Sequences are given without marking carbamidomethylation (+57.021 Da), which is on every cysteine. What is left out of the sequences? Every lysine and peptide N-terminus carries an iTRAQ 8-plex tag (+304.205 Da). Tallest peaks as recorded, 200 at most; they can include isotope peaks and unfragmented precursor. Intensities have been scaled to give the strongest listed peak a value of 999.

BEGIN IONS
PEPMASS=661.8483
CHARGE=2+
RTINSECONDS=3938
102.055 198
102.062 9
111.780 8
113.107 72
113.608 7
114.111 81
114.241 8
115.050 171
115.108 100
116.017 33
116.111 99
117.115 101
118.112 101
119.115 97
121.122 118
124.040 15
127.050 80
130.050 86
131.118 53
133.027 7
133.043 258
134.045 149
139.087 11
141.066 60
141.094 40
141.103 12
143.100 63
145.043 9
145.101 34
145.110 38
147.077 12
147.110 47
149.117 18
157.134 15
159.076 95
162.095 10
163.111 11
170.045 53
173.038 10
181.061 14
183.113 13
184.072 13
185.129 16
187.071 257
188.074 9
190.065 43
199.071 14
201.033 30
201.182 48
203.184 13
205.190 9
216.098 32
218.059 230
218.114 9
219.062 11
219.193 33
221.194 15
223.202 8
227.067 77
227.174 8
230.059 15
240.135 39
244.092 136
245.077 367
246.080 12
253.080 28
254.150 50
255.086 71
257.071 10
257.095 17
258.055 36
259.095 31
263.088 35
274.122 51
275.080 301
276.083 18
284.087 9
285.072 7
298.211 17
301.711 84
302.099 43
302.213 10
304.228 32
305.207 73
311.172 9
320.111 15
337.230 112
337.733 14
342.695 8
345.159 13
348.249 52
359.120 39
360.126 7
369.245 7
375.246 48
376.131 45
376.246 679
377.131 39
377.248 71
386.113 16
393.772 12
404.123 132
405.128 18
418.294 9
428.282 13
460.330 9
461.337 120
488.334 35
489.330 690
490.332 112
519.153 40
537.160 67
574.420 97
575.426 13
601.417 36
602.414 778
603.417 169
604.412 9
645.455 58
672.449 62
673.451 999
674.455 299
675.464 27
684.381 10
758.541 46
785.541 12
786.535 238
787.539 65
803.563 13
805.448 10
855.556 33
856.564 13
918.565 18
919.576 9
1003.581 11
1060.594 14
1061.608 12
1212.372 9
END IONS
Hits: {"ALLALCGGED": "99%"}
Modifications: only the fixed ones
Molecular formula: C49[13C]7H95N14[15N]O19S
Calculated mass: 1321.6855 Da
Cleavages seen: 7 of 9
Source protein: Annexin A6 (ANXA6, P08133)
Ions assigned:
b4: 673.45
b3: 602.41
b2: 489.33
b1: 376.25
y2-H2O: 245.08
int(CGG): 275.08
b4 isotope: 674.46
imm C(cam): 133.04
int(GE): 187.07
b5: 786.54
int(CG): 218.06
imm E: 102.06
int(GG): 115.05
b3 isotope: 603.42
int(GGE): 244.09
int(CGGE): 404.12
a2: 461.34
reporter ion: 121.12
b2 isotope: 490.33
reporter ion: 118.11
reporter ion: 117.12
reporter ion: 115.11
reporter ion: 116.11
a3: 574.42
reporter ion: 119.12
int(GE-CO): 159.08
reporter ion: 114.11
reporter ion: 113.11
b1 isotope: 377.25
y5: 537.16
b5 isotope: 787.54
a4: 645.46
a1: 348.25
int(LC): 274.12
a5: 758.54
y3-H2O: 302.10
int(CG-CO): 190.07
y5-H2O: 519.15
y4-H2O: 359.12
y2: 263.09
b4 2nd isotope: 675.46
int(CGGE) isotope: 405.13
int(CGG) isotope: 276.08
int(LLA): 298.21
int(LA): 185.13
y3: 320.11
int(LA-CO): 157.13
b8: 1060.59
a3 isotope: 575.43
int(ALC): 345.16
y2-H2O isotope: 246.08
b7: 1003.58
int(CG) isotope: 219.06
int(GE) isotope: 188.07
int(LL): 227.17
y4-H2O isotope: 360.13

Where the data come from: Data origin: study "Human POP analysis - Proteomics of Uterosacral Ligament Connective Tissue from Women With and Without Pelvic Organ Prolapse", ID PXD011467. Taxon: Homo sapiens. Sample details: material: uterosacral ligament connective tissue. Digestion protease: trypsin. Spectra were acquired on Q Exactive.